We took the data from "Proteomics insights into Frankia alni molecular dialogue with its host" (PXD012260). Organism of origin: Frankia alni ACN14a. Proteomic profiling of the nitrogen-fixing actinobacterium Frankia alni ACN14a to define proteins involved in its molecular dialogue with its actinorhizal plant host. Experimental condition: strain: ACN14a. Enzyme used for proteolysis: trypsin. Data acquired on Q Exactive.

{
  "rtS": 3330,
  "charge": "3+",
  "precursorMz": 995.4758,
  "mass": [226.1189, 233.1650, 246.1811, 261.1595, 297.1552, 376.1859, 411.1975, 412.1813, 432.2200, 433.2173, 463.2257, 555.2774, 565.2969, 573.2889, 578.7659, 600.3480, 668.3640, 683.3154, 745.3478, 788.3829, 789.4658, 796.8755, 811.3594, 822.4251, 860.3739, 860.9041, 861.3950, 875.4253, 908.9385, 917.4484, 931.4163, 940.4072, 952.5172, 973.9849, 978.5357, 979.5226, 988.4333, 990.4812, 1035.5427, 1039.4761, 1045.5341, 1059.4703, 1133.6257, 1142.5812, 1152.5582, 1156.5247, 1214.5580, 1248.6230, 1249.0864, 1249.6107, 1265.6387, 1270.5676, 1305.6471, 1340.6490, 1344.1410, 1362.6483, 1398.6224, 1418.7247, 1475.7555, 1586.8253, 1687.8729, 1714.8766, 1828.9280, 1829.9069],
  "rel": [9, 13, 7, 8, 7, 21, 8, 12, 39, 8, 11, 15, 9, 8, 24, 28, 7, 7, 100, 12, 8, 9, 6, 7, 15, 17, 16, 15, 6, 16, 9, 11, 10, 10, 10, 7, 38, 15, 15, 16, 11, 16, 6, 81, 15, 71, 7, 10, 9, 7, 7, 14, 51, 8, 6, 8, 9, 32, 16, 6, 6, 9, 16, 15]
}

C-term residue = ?
Residue: arginine (R).

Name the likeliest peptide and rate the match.
FLDLGFWRPATNPAGANPAGADPTDGAER, very likely

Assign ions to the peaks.
226.1189,internal PAG
233.1650,a(2)
261.1595,b(2)
297.1552,internal PAGA
376.1859,b(3)
411.1975,internal PAGAN
412.1813,internal PAGAD
432.2200,y(4)
578.7659,y(12)^2
745.3478,y(7)
822.4251,b(15)^2
860.3739,y(8)
931.4163,y(9)
988.4333,y(10)
990.4812,b(19)-NH3^2
1035.5427,b(8)
1059.4703,y(11)
1156.5247,y(12)
1270.5676,y(13)
1362.6483,y(27)^2
1398.6224,y(15)
1418.7247,b(12)
1586.8253,b(14)
1714.8766,b(16)
1828.9280,b(17)
Apparently also in the isolation window: SISDLGIYPAVSPLDSNSR (2+, m/z 996.00): y(4) 463.2257, b(6) 573.2889, y(8) 875.4253, y(10) 1045.5341, y(11) 1142.5812, y(12) 1305.6471, y(14) 1475.7555